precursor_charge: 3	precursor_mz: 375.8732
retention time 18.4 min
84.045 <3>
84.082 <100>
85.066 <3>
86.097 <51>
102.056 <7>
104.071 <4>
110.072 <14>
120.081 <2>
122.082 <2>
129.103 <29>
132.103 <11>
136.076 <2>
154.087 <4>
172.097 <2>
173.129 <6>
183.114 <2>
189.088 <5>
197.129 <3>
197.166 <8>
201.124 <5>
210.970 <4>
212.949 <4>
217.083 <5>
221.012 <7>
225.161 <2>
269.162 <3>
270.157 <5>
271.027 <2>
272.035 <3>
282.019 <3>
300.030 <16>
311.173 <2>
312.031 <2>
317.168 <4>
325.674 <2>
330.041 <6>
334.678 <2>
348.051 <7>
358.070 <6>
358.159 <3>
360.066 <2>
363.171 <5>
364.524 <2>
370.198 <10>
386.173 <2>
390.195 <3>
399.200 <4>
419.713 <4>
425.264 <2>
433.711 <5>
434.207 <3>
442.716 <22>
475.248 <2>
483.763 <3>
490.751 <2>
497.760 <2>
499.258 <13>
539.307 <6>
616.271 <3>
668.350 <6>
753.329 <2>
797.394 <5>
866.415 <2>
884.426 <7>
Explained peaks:
* 132.10 = y1
* 269.16 = y2
* 425.26 = y3
* 539.31 = y4
* 270.16 = y4(2+)
* 668.35 = y5
* 334.68 = y5(2+)
* 797.39 = y6
* 399.20 = y6(2+)
* 884.43 = y7
* 442.72 = y7(2+)
* 499.26 = y8(2+)
* 497.76 = b8(2+)
* 325.67 = y5-18(2+)
* 390.20 = y6-18(2+)
* 866.42 = y7-18
* 433.71 = y7-18(2+)
* 434.21 = y7-17(2+)
* 490.75 = y8-17(2+)
* 225.16 = b2-17
* 370.20 = prec-17(3+)
* 84.05 = imm(E-18)
* 84.08 = imm(K-17)
* 86.10 = imm(L/I)
* 102.06 = imm(E)
* 110.07 = imm(H)
Assignment: KLSEENRHL (high, 99%)
Modified residues: none; Elemental formula: C47H80N16O16; Error: +3.5 ppm; Bond coverage: 8 of 8

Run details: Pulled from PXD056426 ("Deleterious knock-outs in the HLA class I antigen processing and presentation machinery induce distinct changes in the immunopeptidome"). Sampled organism(s): Homo sapiens. Sample details: strain: HAP1; material: cultured cells; extract: HLA class I immunopeptides (W6/32 immunoprecipitation). No protease was added before measurement. The instrument was Q Exactive HF, and the fragmentation method was HCD.